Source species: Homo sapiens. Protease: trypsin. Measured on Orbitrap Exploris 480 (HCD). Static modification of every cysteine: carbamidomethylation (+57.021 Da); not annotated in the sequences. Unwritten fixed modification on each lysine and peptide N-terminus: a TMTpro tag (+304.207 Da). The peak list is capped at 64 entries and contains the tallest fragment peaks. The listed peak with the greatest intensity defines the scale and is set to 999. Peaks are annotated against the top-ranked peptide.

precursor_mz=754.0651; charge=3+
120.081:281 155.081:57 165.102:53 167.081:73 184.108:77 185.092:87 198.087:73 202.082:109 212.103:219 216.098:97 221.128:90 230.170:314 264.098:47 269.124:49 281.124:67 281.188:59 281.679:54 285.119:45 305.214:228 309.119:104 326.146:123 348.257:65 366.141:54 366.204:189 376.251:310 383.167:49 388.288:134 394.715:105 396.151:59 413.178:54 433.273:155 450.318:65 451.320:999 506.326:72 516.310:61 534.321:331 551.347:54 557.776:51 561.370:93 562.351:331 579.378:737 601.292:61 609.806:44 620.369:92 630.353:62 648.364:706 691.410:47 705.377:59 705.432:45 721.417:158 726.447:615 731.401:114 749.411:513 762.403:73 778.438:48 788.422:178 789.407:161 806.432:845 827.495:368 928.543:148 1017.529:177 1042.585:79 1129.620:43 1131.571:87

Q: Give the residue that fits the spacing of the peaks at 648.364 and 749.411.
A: Spacing 101.047 -> threonine (T), residue mass 101.048.

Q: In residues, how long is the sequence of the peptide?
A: 16 residues long.

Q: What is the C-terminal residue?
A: Lysine [K].

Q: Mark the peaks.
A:
mz,ion
120.081,Imm-F
155.081,internal-GP
184.108,internal-PN-CO
198.087,internal-TN-H2O
202.082,internal-NS
212.103,internal-PN
216.098,internal-TN
269.124,internal-GPN
281.679,y2-NH3++
305.214,tag ion
326.146,internal-PNN
348.257,a1+
376.251,b1+
383.167,internal-GPNN
413.178,internal-PNNS
433.273,b2+
451.320,y1+
506.326,a3+
516.310,b3-H2O+
534.321,b3+
561.370,y2-H2O+
562.351,y2-NH3+
579.378,y2+
620.369,a4+
630.353,b4-H2O+
648.364,b4+
721.417,a5+
726.447,y3+
731.401,b5-H2O+
749.411,b5+
778.438,a6+
788.422,b6-H2O+
789.407,b6-NH3+
806.432,b6+
827.495,y4+
928.543,y5+
1017.529,b8+
1042.585,y6+
1129.620,y7+
1131.571,b9+

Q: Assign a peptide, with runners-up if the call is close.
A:
  AGTNTGPNNSNTTFQK (99%)